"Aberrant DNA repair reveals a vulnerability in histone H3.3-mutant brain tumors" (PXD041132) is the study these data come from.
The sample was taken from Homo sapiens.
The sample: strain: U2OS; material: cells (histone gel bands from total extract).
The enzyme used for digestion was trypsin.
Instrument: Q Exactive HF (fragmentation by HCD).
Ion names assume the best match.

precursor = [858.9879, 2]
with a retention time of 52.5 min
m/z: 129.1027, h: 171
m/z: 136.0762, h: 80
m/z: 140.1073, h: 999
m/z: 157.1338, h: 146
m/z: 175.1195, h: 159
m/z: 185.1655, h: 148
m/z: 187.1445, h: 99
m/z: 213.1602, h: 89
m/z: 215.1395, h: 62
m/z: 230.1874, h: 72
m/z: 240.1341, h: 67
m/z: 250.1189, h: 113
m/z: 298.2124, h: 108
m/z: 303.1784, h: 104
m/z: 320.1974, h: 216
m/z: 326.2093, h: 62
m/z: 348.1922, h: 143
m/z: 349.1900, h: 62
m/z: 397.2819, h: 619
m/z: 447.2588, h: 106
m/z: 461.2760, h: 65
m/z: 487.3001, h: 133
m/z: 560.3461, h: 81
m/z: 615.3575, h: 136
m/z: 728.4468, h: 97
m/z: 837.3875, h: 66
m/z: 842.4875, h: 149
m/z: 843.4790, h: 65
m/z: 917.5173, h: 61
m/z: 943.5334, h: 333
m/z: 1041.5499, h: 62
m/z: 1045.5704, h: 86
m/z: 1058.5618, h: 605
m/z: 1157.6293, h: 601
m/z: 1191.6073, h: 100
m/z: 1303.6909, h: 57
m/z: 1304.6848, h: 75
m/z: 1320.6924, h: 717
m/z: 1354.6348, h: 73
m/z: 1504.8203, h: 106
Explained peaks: y10 at 1320.6924; b3 at 397.2819; y8 at 1058.5618; y9 at 1157.6293; y7 at 943.5334; internal K[Propionyl]Y-28 at 320.1974; y1 at 175.1195; y6 at 842.4875; a2 at 185.1655; internal K[Propionyl]Y at 348.1922; y4 at 615.3575; y3 at 487.3001; internal LK[Propionyl] at 298.2124; y11 at 1504.8203; internal K[Propionyl]YV at 447.2588; y2 at 303.1784; y5 at 728.4468; b2 at 213.1602; b4 at 560.3461; immonium Y at 136.0762; internal LK[Propionyl]Y at 461.2760
Proposed peptide: VLK[Propionyl]YVDTNLQK[Propionyl]QR (confidence 90%)
Modified residues: propionylation on K3 and propionylation on K11
Molecular formula: C77H129N21O23
Calculated monoisotopic mass: 1715.9570 Da
Error: +2.5 ppm
Cleavages seen: 11 of 12
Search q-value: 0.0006
From protein: Mortality factor 4-like protein 1 (MORF4L1, Q9UBU8)
Taxon: Homo sapiens
Precursor neutral mass: 1715.961 Da
Residues whose order the peaks leave open: V1-L2